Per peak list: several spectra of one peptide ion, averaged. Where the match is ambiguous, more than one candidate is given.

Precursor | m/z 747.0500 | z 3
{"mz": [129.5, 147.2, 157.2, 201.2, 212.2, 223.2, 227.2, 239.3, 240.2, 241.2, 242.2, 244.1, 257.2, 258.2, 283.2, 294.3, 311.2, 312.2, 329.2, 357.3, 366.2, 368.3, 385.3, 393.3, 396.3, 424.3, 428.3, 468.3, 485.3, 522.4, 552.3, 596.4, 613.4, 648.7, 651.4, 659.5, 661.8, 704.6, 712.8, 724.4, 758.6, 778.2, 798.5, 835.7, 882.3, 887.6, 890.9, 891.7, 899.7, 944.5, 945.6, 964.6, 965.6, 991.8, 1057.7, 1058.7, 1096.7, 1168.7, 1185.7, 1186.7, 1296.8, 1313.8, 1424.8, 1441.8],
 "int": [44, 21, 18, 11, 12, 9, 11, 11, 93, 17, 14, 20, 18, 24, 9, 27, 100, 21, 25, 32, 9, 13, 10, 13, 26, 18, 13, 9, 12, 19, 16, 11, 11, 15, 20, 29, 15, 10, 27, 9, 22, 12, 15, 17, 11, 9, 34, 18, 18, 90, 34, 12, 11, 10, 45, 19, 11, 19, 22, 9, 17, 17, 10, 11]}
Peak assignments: y1 (147.2), y2 (294.3), y3 (393.3), y4 (522.4), y5 (659.5), y6 (758.6), y7 (887.6), y8 (944.5), y9 (1057.7), y10 (1185.7), y10^3 (396.3), y11 (1313.8), y12 (1441.8), y13^2 (778.2), y14^2 (835.7), y15^2 (899.7), y17^2 (991.8), b2 (258.2), b3 (329.2), b7 (798.5), y10-NH3 (1168.7), y11-NH3 (1296.8), y12-NH3 (1424.8), b2-H2O (240.2), b3-H2O (311.2), b4-H2O (424.3), b5-H2O (552.3), b17-H2O^2 (964.6), b11^2 or y11-H2O^2 (648.7), y8 isotope (945.6), y9 isotope (1058.7), y10 isotope (1186.7)
Best match: EQAIQDIQQQIGEVHEVFK
Probability: 99%
Explained intensity: 62%; Bond coverage: 17 of 18; Order taken from the database: E1-Q2

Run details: The origin of the sample is Zea mays. Dissociation method: HCD. Fragment tolerance: 0.5 m/z.